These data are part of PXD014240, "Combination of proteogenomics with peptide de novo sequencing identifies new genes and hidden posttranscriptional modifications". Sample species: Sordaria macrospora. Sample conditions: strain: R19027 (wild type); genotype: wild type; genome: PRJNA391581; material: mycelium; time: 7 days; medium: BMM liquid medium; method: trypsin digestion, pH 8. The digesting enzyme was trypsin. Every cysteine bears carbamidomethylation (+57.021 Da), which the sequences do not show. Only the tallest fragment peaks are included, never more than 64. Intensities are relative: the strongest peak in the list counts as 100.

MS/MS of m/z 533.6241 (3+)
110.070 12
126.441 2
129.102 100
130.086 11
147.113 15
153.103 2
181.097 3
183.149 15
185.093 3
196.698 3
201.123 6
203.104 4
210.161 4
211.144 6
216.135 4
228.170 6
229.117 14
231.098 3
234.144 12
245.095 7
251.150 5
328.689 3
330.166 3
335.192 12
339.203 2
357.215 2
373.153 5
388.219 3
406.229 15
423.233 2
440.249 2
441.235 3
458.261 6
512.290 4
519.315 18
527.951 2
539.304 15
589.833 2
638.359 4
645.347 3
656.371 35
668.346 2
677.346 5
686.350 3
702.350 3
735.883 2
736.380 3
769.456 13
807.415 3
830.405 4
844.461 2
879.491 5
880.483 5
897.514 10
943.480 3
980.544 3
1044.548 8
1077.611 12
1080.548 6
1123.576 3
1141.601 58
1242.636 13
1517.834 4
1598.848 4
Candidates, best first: {"KVETPM(+15.99)QLHLATSK": "99%"}
Calculated mass: 1597.8498 Da | Error: +0.4 ppm | Bond coverage: 13 of 13 | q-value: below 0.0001 | Measured neutral mass: 1597.850 Da
Matched peaks:
110.07,immonium H
129.10,y1-H2O
130.09,y1-NH3
147.11,y1
201.12,internal VE-CO
203.10,internal ET-CO
210.16,b2-H2O
211.14,b2-NH3
216.14,y2-H2O
228.17,b2
229.12,internal VE
231.10,internal ET
234.14,y2
245.10,internal PM(+15.99)
251.15,internal LH
328.69,y6^2
330.17,internal VET
335.19,y3
339.20,b3-H2O
357.22,b3
373.15,internal PM(+15.99)Q
388.22,y4-H2O
406.23,y4
423.23,internal HLAT
440.25,b4-H2O
441.24,b4-NH3
458.26,b4
512.29,precursor-CH4SO^3
519.32,y5
527.95,precursor-NH3^3
638.36,y6-H2O
656.37,y6
677.35,y12-H2O^2
686.35,y12^2
702.35,b6
735.88,y13^2
736.38,internal PM(+15.99)QLHL
769.46,y7
830.41,b7
879.49,b8-CH4SO
880.48,y8-NH3
897.51,y8
980.54,y9-CH4SO
1044.55,y9
1080.55,b9
1141.60,y10
1598.85,precursor